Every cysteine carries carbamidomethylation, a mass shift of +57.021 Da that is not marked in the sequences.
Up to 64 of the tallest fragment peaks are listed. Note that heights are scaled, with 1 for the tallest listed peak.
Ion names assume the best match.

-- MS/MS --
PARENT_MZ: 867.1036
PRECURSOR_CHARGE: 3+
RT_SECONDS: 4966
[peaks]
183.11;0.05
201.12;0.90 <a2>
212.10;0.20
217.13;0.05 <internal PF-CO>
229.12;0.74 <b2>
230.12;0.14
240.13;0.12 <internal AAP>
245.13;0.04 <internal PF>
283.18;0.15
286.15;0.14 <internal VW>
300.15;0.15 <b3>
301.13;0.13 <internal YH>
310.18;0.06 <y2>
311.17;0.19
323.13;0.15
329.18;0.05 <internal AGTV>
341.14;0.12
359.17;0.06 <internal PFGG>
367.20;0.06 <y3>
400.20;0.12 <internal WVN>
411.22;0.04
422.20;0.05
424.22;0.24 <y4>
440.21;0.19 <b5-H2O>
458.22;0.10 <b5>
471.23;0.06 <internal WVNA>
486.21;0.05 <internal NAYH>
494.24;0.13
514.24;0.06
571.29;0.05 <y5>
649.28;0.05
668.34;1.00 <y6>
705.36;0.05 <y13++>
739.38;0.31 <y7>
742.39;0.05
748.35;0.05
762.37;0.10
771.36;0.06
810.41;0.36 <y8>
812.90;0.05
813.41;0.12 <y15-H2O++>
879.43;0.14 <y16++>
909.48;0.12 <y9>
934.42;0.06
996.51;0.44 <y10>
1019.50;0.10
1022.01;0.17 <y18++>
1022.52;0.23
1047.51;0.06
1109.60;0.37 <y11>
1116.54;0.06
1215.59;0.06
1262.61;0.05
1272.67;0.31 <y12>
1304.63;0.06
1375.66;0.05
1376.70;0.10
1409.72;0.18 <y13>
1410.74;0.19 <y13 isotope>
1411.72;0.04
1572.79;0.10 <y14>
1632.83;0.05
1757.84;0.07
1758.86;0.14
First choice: VEAGTVWVNAYHYISVAAPFGGYK (99%)
Modified residues: none | Molecular formula: C124H175N29O33 | Calculated monoisotopic mass: 2598.2907 Da | Precursor error: -0.7 ppm | Matched intensity: 72% | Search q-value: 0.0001 | Protein match: Aldehyde dehydrogenase (DPMN_143499, A0A9D4GH85)

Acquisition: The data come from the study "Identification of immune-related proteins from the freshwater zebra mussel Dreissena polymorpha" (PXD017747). Sample from Dreissena polymorpha. Digestion protease: trypsin. Instrument of acquisition: Q Exactive HF.